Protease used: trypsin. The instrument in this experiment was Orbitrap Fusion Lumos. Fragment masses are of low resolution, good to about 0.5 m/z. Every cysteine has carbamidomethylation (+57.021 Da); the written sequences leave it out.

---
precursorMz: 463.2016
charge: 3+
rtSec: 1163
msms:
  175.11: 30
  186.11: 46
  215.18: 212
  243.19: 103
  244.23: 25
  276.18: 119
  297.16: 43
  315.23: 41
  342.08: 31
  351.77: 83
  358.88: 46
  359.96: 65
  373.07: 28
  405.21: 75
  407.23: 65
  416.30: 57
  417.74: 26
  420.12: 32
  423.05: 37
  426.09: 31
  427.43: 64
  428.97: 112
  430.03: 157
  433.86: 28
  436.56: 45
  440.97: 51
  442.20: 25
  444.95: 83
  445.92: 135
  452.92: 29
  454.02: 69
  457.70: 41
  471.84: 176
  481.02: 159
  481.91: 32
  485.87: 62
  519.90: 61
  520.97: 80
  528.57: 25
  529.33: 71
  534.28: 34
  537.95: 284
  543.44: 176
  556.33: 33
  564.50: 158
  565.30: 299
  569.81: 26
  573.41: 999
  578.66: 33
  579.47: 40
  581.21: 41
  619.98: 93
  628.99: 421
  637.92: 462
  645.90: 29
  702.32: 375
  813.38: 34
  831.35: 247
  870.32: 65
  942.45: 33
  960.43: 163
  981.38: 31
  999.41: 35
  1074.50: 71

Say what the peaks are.
y(9)++ = 573.41 | y(10)++ = 637.92 | y(10)-H2O++ = 628.99 | y(5) = 702.32 | y(4) = 565.30 | y(8)++ = 537.95 | y(6) = 831.35 | a(2) = 215.18 | y(7)-H2O++ = 471.84 | y(7) = 960.43 | y(7)++ = 481.02 | y(9)-H2O++ = 564.50 | y(2) = 276.18 | b(2) = 243.19 | y(5)++ = 351.77 | y(3) = 405.21 | y(8) = 1074.50 | y(6)++ = 416.30 | y(6)-H2O = 813.38 | y(7)-H2O = 942.45 | y(1) = 175.11

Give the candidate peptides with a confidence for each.
LEANEEHCETR (confident, 99%)

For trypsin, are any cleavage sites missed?
The peptide contains none.

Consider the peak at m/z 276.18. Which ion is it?
The ion observed at m/z 276.18 is y(2). It represents the last 2 residues (TR), charge 1+.